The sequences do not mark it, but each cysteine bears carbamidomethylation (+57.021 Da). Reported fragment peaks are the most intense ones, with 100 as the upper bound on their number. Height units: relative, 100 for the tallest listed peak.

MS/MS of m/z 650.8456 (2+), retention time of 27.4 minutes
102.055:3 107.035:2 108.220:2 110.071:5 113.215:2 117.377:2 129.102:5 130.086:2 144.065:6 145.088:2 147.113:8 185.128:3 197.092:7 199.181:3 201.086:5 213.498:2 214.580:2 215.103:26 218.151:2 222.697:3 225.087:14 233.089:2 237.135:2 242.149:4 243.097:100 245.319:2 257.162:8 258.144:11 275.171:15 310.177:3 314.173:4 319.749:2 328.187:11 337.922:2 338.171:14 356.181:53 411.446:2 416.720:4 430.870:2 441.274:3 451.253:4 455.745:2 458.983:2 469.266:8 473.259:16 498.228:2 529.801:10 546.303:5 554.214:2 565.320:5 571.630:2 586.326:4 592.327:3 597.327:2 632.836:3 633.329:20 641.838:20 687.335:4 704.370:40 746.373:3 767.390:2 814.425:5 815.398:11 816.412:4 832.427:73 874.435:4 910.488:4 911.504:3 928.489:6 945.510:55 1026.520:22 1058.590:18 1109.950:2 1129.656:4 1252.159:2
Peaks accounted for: {"147.113": "y1 +K", "275.171": "y2 +Q", "546.303": "y4 +RD", "633.329": "y5 +S", "704.370": "y6 +A", "832.427": "y7 +Q", "416.720": "y7++", "945.510": "y8 +L", "473.259": "y8++", "1058.590": "y9 +L", "529.801": "y9++", "565.320": "y10++ +A", "243.097": "b2 +(+42.01)-EA", "356.181": "b3 +L", "469.266": "b4 +L", "597.327": "b5 +Q", "1026.520": "b9", "129.102": "y1-H2O", "130.086": "y1-NH3", "257.162": "y2-H2O", "258.144": "y2-NH3", "687.335": "y6-NH3", "815.398": "y7-NH3", "928.489": "y8-NH3", "225.087": "b2-H2O", "338.171": "b3-H2O", "451.253": "b4-H2O", "144.065": "a1", "215.103": "a2", "328.187": "a3", "441.274": "a4", "641.838": "precursor-H2O++", "185.128": "AL internal", "242.149": "LQ internal", "102.055": "imm E"}
First choice: (+42.01)-EALLQASRDQK (99%)
Mods: acetylation on the N-terminus; Formula: C54H93N17O20; Calculated monoisotopic mass: 1299.6783 Da; Intensity explained: 85%; Source protein: Moesin (MSN, P26038); Residues: 401-411; Protein's organism: Homo sapiens; Neutral mass: 1299.677 Da; Order taken from the database: R8-D9

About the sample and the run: Organism of origin: Homo sapiens. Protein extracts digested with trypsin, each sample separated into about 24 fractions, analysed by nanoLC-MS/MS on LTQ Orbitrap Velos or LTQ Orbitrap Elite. Peptides were produced with trypsin as the protease. For these spectra the fragmentation method was HCD.